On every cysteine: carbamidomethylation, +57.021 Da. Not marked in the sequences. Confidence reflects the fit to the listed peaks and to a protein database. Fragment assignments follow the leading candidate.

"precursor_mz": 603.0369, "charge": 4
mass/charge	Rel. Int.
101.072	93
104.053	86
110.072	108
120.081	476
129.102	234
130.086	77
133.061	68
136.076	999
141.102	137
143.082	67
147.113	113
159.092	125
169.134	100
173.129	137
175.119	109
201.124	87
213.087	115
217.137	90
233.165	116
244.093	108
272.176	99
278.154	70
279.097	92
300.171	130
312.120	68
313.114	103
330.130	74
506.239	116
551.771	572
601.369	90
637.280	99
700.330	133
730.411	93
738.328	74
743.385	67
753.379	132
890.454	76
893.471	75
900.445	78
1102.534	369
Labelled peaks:
147.11  y1
278.15  y2
743.39  y6
890.45  y7
1102.53  y9
551.77  y9++
300.17  b2
700.33  b6
129.10  y1-H2O
130.09  y1-NH3
272.18  a2
143.08  internal-AA
173.13  internal-SL-CO
201.12  internal-SL
213.09  internal-PD
244.09  internal-DQ
279.10  internal-YD
312.12  internal-EEA-H2O
330.13  internal-EEA
101.07  imm(Q)
104.05  imm(M)
110.07  imm(H)
120.08  imm(F)
136.08  imm(Y)
159.09  imm(W)
Top candidate: LWEEAAYDQSLPDFSHIQMK via the M+1 peak, high, 90%
Intensity explained: 76% | Cleavages seen: 7 of 19 | Source protein: Barttin (BSND, Q8WZ55) | Precursor neutral mass: 2408.118 Da (M+1 peak)

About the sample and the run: Sample: Homo sapiens. The proteins were cleaved with trypsin. Fragmentation was done with HCD.